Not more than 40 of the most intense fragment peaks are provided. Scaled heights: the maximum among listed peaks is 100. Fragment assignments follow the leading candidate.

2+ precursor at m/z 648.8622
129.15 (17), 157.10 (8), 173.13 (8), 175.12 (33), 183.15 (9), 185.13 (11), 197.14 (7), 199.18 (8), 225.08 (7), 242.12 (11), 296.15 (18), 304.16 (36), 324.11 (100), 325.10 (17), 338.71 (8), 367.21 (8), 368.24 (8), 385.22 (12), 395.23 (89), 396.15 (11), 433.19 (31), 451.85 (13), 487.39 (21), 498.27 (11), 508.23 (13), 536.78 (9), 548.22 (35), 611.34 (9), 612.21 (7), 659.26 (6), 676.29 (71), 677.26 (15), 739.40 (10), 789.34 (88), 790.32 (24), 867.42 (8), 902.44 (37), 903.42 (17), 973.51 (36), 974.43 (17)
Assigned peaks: 324.11 (b3+), 395.23 (b4+), 789.34 (y6+), 676.29 (y5+), 902.44 (y7+), 304.16 (y2+), 973.51 (y8+), 548.22 (y4+), 175.12 (y1+), 433.19 (y3+), 790.32 (y6+ isotope), 487.39 (y8++), 296.15 (a3+), 974.43 (y8+ isotope), 903.42 (y7+ isotope), 677.26 (y5+ isotope), 508.23 (b5+), 451.85 (y7++), 396.15 (b4+ isotope), 536.78 (y9++), 157.10 (y1-H2O+), 338.71 (y5++), 367.21 (a4+), 225.08 (b2+), 197.14 (a2+), 659.26 (y5-NH3+)
Peptide candidates:
1) (-nh3)-QLVALLKDEER	99%
Calculated monoisotopic mass: 1295.7085 Da
Precursor mass error: +1.0 ppm
Matched intensity: 84%
Cleavages seen: 9 of 10
Protein match: Epsin-2 (Epn2, Q9Z1Z3)
Residues: 129-139
Taxon: Rattus norvegicus
Order not shown by the fragments: Q1-L2

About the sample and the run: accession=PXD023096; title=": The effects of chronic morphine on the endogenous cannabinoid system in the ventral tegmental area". Biological source: Rattus norvegicus. Experimental condition: strain: Sprague Dawley; material: ventral tegmental area tissue; extract: RIPA lysate, SDS-PAGE in-gel trypsin digest. Instrument used: Orbitrap Fusion Lumos. Fragments were measured at unit resolution, so match them within 0.5 m/z.